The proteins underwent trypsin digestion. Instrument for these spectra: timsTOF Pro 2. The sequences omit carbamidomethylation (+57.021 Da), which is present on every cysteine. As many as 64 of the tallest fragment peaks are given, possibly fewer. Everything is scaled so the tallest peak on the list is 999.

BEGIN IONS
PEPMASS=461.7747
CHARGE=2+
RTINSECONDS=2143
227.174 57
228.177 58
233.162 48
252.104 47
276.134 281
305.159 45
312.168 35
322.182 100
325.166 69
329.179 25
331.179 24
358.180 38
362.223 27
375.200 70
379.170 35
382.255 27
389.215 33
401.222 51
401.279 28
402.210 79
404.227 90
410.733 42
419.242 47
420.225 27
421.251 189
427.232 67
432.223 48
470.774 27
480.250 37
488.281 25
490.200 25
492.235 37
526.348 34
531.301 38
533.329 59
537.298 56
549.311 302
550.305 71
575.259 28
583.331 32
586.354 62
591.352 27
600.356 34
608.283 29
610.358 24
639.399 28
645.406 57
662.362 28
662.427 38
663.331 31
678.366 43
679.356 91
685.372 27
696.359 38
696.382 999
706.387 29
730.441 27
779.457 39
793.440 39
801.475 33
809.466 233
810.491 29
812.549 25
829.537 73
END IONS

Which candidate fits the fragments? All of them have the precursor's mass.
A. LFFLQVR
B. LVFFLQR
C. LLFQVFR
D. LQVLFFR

C, i.e. LLFQVFR. b and y ions with a match: 1 for A, 1 for B, 6 for C and 2 for D.

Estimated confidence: 99%
Fragment ions:
mz,ion
696.38,y5+
549.31,y4+
276.13,int(FQ)
809.47,y6+
421.25,y3+
322.18,y2+
679.36,y5-NH3+
404.23,y3-NH3+
375.20,int(FQV)
227.17,b2+
305.16,y2-NH3+
531.30,y4-H2O+
389.22,int(LFQ)
730.44,b6-H2O+
488.28,int(LFQV)